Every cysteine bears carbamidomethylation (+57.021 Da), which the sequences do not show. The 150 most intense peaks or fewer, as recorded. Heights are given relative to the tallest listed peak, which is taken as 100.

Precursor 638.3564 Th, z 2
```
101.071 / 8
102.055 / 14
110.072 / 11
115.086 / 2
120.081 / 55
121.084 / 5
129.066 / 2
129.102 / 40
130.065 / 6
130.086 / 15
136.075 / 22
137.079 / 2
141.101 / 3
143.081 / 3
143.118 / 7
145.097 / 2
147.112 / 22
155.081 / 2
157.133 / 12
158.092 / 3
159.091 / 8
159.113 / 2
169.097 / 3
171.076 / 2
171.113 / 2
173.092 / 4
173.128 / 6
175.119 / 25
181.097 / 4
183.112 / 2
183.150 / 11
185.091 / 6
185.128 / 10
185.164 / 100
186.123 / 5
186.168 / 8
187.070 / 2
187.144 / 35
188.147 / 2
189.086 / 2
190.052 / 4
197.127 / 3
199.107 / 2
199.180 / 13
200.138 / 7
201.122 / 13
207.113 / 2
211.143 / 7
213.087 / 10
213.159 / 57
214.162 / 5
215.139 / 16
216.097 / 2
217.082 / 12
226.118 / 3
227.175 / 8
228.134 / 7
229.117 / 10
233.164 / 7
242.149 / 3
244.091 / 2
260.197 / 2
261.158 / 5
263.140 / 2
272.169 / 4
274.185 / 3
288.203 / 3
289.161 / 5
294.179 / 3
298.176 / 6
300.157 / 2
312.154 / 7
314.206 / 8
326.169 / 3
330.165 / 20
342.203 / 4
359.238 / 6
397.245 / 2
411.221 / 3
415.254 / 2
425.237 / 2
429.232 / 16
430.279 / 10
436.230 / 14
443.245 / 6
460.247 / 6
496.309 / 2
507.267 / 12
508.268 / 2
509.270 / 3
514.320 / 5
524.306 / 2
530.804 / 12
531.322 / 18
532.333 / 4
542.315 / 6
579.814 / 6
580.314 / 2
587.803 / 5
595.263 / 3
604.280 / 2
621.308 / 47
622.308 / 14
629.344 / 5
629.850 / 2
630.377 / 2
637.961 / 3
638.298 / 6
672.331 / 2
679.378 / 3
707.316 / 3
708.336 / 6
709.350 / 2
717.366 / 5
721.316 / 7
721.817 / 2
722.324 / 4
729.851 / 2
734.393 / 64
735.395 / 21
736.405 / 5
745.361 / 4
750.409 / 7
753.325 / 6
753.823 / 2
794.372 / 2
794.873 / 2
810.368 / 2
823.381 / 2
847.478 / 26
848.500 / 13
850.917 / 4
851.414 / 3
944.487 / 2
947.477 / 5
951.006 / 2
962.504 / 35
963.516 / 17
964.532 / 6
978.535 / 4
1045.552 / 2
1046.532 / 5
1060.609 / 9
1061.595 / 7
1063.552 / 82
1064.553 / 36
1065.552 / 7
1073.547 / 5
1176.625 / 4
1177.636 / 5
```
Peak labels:
* 120.081 = immonium F
* 121.084 = immonium F isotope
* 158.092 = y1-NH3
* 175.119 = y1
* 185.164 = a2
* 186.168 = a2 isotope
* 187.144 = int(LT-CO)
* 188.147 = int(LT-CO) isotope
* 189.086 = int(TD-CO)
* 197.127 = int(LT-H2O)
* 199.180 = int(IL-CO)
* 200.138 = int(LN-CO)
* 201.122 = int(DI-CO)
* 213.159 = b2
* 214.162 = b2 isotope
* 215.139 = int(LT)
* 217.082 = int(TD)
* 227.175 = int(IL)
* 228.134 = int(LN)
* 229.117 = int(DI)
* 289.161 = y2
* 312.154 = int(LTD-H2O)
* 314.206 = b3
* 330.165 = int(LTD)
* 342.203 = int(DIL)
* 411.221 = b4-H2O
* 429.232 = b4
* 436.230 = y3
* 507.267 = y4
* 508.268 = y4 isotope
* 514.320 = a5
* 524.306 = b5-H2O
* 542.315 = b5
* 579.814 = y10-H2O^2
* 580.314 = y10-H2O^2 isotope
* 604.280 = y5-NH3
* 621.308 = y5
* 622.308 = y5 isotope
* 629.344 = precursor-H2O^2
* 629.850 = precursor-H2O^2 isotope
* 717.366 = y6-NH3
* 734.393 = y6
* 735.395 = y6 isotope
* 736.405 = y6 2nd isotope
* 847.478 = y7
* 944.487 = y8-H2O
* 962.504 = y8
* 1046.532 = y9-NH3
* 1063.552 = y9
* 1064.553 = y9 isotope
* 1065.552 = y9 2nd isotope
* 1176.625 = y10
* 1177.636 = y10 isotope
Peptide call: VLTDILNAFNR, probability 0.99
Modifications: none | Chemical formula: C57H94N16O17 | Precursor error: -0.0 ppm | Bonds covered: 10 of 10 | Order taken from the database: none

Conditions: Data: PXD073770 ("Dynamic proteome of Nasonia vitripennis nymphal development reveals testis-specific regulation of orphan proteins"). The sample was taken from Nasonia vitripennis. The proteins underwent trypsin digestion. Note that the instrument was Q Exactive HF.